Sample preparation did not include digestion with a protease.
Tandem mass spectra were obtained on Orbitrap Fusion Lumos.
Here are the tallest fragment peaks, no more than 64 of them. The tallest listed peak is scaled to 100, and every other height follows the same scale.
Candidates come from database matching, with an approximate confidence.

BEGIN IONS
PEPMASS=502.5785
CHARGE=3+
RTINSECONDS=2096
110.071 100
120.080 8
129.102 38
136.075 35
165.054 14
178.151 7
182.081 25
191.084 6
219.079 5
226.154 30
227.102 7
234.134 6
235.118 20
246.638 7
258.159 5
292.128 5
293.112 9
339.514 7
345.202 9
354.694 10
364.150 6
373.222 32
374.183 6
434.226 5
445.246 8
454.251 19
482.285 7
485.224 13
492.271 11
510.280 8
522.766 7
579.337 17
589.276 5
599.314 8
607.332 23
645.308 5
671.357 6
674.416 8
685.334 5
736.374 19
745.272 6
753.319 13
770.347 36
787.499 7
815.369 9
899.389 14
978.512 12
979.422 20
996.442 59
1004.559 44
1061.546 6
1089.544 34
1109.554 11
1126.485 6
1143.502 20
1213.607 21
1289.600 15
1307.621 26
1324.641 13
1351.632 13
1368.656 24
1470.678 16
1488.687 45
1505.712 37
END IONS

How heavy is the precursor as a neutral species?
1504.714 Da, from (m/z − 1.00728) × 3.

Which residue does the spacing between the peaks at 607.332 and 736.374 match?
The peaks are 129.042 apart, matching glutamate (E) with residue mass 129.043.

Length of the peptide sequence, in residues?
Length: 13 residues.

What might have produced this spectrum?
HPKFPEGGKMSQY (99%)

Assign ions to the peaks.
110.07: Imm-H | 120.08: Imm-F | 136.08: Imm-Y | 182.08: y1 | 191.08: internal MS-CO | 219.08: internal MS | 226.15: internal PK | 227.10: internal PE | 235.12: b2 | 246.64: b4-H2O++ | 292.13: y2-H2O | 293.11: y2-NH3 | 345.20: b3-H2O | 373.22: internal PKF | 374.18: internal GGKM | 482.29: a4 | 492.27: b4-H2O | 510.28: b4 | 579.34: a5 | 599.31: internal PKFPE | 607.33: b5 | 736.37: b6 | 753.32: y7-NH3 | 770.35: y7 | 899.39: y8 | 978.51: b9 | 979.42: y9-NH3 | 996.44: y9 | 1109.55: b10 | 1126.49: y10-NH3 | 1143.50: y10 | 1307.62: b12-NH3 | 1324.64: b12 | 1351.63: y12-NH3 | 1368.66: y12 | 1505.71: prec

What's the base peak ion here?
m/z 110.071, ion Imm-H, the immonium ion of histidine.

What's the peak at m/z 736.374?
That's b6 at m/z 736.374, in other words the first 6 residues (HPKFPE), charge 1+.

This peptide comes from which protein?
NADH-cytochrome b5 reductase 1 (CYB5R1, Q9UHQ9, Homo sapiens), residues 122 to 134.